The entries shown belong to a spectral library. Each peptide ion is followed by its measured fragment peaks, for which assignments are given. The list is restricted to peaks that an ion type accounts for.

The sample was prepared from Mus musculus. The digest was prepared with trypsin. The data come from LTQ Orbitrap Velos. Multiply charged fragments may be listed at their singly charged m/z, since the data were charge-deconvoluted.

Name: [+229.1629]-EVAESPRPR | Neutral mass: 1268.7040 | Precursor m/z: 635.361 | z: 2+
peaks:
Peak: 175.12 / 63 "y1"
Peak: 230.17 / 150 "whole tag"
Peak: 255.15 / 47 "y2-NH3"
Peak: 272.17 / 122 "y2"
Peak: 331.22 / 104 "a1"
Peak: 359.22 / 206 "b1"
Peak: 458.28 / 68 "b2"
Peak: 499.77 / 45 "b7++"
Peak: 529.32 / 38 "b3"
Peak: 612.36 / 78 "y5"
Peak: 658.36 / 93 "b4"
Peak: 745.40 / 74 "b5"
Peak: 812.45 / 51 "y7"
Peak: 911.51 / 77 "y8"
Peak: 981.53 / 34 "b7-NH3"
Peak: 998.54 / 37 "b7"
Peak: 1269.71 / 1000 "p"
Confidence: 0.99

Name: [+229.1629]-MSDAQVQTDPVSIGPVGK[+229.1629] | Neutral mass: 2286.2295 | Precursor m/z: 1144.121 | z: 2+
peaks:
Peak: 169.13 / 43 "internal PV-CO"
Peak: 197.13 / 39 "internal PV"
Peak: 230.17 / 622 "whole tag"
Peak: 266.15 / 57 "internal PVS-H2O"
Peak: 284.16 / 54 "internal PVS"
Peak: 333.22 / 110 "a1"
Peak: 361.21 / 192 "b1"
Peak: 376.28 / 124 "y1"
Peak: 433.30 / 411 "y2"
Peak: 563.27 / 708 "b3"
Peak: 629.42 / 431 "y4"
Peak: 634.31 / 343 "b4"
Peak: 686.44 / 1000 "y5"
Peak: 734.37 / 184 "a5"
Peak: 762.37 / 768 "b5"
Peak: 799.53 / 207 "y6"
Peak: 861.44 / 482 "b6"
Peak: 886.56 / 414 "y7"
Peak: 989.49 / 168 "b7"
Peak: 1082.68 / 657 "y9"
Peak: 1090.54 / 81 "b8"
Peak: 1188.54 / 122 "b9-NH3"
Peak: 1197.70 / 40 "y10"
Peak: 1205.57 / 738 "b9"
Peak: 1401.70 / 83 "b11"
Peak: 1470.72 / 51 "b12-H2O"
Peak: 2287.23 / 85 "p"
Confidence: 0.99